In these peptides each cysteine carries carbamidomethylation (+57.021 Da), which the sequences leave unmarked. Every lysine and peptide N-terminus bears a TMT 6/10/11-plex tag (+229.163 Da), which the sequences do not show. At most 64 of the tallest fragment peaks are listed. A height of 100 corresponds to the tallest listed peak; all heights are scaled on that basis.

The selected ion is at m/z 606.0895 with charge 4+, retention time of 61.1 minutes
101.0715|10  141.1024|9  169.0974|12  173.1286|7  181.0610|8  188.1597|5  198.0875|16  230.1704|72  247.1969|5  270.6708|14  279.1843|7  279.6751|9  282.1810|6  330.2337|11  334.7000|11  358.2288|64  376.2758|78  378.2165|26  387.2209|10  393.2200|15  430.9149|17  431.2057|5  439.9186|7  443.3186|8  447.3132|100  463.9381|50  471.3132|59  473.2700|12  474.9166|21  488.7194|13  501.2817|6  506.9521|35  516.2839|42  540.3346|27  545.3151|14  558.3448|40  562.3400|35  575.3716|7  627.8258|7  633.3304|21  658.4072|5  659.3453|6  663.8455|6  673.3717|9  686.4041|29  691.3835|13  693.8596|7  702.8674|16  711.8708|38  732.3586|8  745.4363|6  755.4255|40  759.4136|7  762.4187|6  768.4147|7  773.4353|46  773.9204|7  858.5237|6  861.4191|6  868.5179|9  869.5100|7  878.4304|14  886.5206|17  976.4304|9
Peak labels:
- 376.28: y1 +K
- 447.31: y2 +A
- 562.34: y3 +D
- 691.38: y4 +E
- 762.42: y5 +A
- 627.83: y9^2+
- 711.87: y11^2+ +PA
- 768.41: y12^2+ +L
- 358.23: b1 +Q
- 471.31: b2 +L
- 558.34: b3 +S
- 686.40: b4 +Q
- 773.44: b5 +S
- 886.52: b6 +L
- 545.32: y3-NH3
- 673.37: y4-H2O
- 702.87: y11-H2O^2+
- 759.41: y12-H2O^2+
- 540.33: b3-H2O
- 755.43: b5-H2O
- 330.23: a1
- 443.32: a2
- 658.41: a4
- 745.44: a5
- 858.52: a6
- 141.10: internal-PA-CO
- 169.10: internal-PA
- 282.18: internal-LPA
- 101.07: immonium Q
- 230.17: tag ion
Possible sequences:
1) QLSQSLLPAIVELAEDAK and a calcium ion in place of two protons (+37.947 Da), position not fixed by the fragments (prob. 90%)
Measured neutral mass: 2420.329 Da

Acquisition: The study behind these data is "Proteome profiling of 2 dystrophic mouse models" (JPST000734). Origin (species): Mus musculus. Proteins were proteolysed with trypsin. Fragment spectra were generated by HCD and measured on Q Exactive.